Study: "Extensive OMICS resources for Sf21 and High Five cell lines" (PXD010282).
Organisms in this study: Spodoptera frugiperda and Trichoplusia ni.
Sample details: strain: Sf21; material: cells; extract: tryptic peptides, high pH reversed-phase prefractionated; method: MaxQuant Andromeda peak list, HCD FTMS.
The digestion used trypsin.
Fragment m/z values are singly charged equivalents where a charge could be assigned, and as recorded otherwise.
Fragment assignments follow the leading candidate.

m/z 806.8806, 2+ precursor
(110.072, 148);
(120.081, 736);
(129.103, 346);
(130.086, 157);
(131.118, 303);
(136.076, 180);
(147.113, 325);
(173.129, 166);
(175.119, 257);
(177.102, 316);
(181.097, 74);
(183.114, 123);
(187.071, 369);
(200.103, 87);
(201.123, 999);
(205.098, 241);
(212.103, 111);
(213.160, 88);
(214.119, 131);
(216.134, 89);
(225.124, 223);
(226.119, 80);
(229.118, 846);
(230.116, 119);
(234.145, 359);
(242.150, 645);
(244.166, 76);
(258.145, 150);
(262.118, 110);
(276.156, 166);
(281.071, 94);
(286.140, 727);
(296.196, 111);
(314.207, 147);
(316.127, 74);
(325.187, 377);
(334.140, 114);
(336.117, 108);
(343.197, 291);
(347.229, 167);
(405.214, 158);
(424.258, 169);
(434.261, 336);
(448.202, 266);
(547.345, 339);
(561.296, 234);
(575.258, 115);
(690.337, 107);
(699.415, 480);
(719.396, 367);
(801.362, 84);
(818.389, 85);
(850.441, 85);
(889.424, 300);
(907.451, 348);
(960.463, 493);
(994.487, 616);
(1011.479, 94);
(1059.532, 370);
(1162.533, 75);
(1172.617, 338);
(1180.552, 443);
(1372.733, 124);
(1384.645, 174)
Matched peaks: 147.113 = y1 | 234.145 = y2 | 347.229 = y3 | 434.261 = y4 | 547.345 = y5 | 719.396 = y7 | 850.441 = y8 | 907.451 = y9 | 994.487 = y10 | 1180.552 = y12 | 1384.645 = y14 | 229.118 = b2 | 286.140 = b3 | 129.103 = y1-H2O | 130.086 = y1-NH3 | 216.134 = y2-H2O | 1162.533 = y12-H2O | 201.123 = a2 | 258.145 = a3 | 177.102 = int GF-CO | 187.071 = int EG | 205.098 = int GF | 262.118 = int GFG | 296.196 = int LSL-H2O | 314.207 = int LSL | 316.127 = int EGF-H2O | 334.140 = int EGF | 120.081 = imm. F
Peptide candidates:
  VEGFGESGMGDLSLSK (prob. 0.99)
Modified residues: none
Elemental formula: C68H109N17O26S
Error: +1.0 ppm
Explained intensity: 56%
Cleavages seen: 12 of 15
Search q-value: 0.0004
Neutral mass: 1611.747 Da
Order taken from the database: V1-E2, G5-E6, G10-D11